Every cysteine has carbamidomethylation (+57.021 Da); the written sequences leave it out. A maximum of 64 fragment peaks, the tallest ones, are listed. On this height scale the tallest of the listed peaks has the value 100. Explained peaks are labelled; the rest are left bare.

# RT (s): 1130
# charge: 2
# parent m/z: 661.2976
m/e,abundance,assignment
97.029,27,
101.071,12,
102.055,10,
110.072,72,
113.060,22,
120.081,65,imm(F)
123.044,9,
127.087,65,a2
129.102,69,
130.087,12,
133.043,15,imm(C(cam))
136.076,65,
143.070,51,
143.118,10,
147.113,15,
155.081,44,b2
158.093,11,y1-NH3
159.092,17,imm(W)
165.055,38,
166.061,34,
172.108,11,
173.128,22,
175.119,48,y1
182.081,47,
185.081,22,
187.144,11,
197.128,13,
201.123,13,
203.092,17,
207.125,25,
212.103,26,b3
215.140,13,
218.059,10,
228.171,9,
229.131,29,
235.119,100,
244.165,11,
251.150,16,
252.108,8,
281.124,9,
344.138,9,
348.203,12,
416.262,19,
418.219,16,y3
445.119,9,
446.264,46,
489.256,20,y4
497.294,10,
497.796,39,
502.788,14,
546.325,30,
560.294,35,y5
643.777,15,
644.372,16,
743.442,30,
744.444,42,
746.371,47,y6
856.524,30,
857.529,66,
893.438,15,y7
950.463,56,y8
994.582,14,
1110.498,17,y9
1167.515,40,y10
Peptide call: GPGCGFWAAGWR
Estimated probability: 99%
Elemental formula: C61H80N18O14S | Precursor mass error: -1.2 ppm | Intensity explained: 30% | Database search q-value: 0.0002 | Protein: Pre-mRNA-processing-splicing factor 8 (PRPF8, Q6P2Q9) | Species: Homo sapiens

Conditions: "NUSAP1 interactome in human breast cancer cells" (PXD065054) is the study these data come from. organism=Homo sapiens. Flag-tagged NUSAP1 was immunoprecipitated from MG132-treated triple-negative breast cancer cells to identify its binding partners. The interactome was used to find transcriptional corepressors that link NUSAP1 to HIF repression. Experimental condition: strain: MDA-MB-231; material: cell lysate; genotype: stable Flag-NUSAP1 expression; health: triple-negative breast cancer; treatment: MG132; dose: 10 µM; time: 6 h; extract: anti-Flag immunoprecipitation. Proteolysis: trypsin. The instrument in this experiment was Q Exactive HF; ions were fragmented by HCD.